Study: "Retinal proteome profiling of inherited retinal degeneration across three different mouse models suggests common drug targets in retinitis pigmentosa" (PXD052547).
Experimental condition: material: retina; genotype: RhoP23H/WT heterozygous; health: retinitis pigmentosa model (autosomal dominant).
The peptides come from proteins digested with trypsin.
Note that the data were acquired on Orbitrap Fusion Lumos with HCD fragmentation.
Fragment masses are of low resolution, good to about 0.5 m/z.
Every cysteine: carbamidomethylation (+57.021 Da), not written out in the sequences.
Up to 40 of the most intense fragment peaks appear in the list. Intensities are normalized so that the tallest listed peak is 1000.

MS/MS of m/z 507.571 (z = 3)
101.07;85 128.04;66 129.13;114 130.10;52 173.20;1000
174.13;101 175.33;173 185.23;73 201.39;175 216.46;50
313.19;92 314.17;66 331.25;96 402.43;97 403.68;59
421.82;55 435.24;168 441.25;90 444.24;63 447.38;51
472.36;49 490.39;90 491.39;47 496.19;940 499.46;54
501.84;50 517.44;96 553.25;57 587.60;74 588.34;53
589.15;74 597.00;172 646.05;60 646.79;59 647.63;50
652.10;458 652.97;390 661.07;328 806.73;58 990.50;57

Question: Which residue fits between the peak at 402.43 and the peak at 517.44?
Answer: gap=115.01; residue=aspartate (D); residue mass=115.03

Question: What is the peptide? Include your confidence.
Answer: TVQSDPSCEDVKR (very high, 99%)

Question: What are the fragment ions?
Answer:
m/z 173.20: a2
m/z 496.19: y8^2
m/z 652.10: y11-18^2
m/z 661.07: y11^2
m/z 201.39: b2
m/z 175.33: y1
m/z 597.00: y10^2
m/z 435.24: y11-18^3
m/z 402.43: y3
m/z 517.44: y4
m/z 331.25: y8^3
m/z 441.25: y11^3
m/z 553.25: y9^2
m/z 990.50: y8
m/z 499.46: y4-18
m/z 447.38: y7^2
m/z 501.84: parent-18^3